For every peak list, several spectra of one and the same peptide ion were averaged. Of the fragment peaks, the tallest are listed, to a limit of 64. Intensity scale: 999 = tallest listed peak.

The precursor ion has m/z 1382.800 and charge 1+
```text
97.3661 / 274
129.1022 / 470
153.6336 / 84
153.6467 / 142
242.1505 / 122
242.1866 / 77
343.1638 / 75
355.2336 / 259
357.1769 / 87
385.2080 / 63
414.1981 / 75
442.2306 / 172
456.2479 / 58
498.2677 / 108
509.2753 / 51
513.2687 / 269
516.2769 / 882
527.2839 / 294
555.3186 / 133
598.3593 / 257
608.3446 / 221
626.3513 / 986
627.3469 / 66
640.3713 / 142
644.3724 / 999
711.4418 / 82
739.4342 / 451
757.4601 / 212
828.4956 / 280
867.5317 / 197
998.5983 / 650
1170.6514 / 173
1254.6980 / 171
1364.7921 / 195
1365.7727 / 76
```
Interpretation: IVGDGIAIKPTGNK - near certain
Mods: none
Calculated monoisotopic mass: 1381.7929 Da
Share of listed intensity explained: 81%
Backbone bonds with an ion: 7 of 13
Protein match: PTS system glucose-specific EIIA component (crr, P69783)
Taxon: Escherichia coli
Assigned peaks: 129.1022 is y1-H2O | 242.1505 is internal-GIA | 242.1866 is a3 | 343.1638 is internal-GDGI | 355.2336 is internal-GIAI | 357.1769 is internal-DGIA | 385.2080 is b4 | 442.2306 is b5 | 516.2769 is y5 | 555.3186 is b6 | 598.3593 is a7 | 608.3446 is b7-H2O | 626.3513 is b7 | 627.3469 is b7 isotope | 644.3724 is y6 | 711.4418 is a8 | 739.4342 is b8 | 757.4601 is y7 | 828.4956 is y8 | 867.5317 is b9 | 998.5983 is y10 | 1170.6514 is y12 | 1364.7921 is precursor-H2O | 1365.7727 is precursor-NH3

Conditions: Sample species: Escherichia coli. Acquired with HCD fragmentation.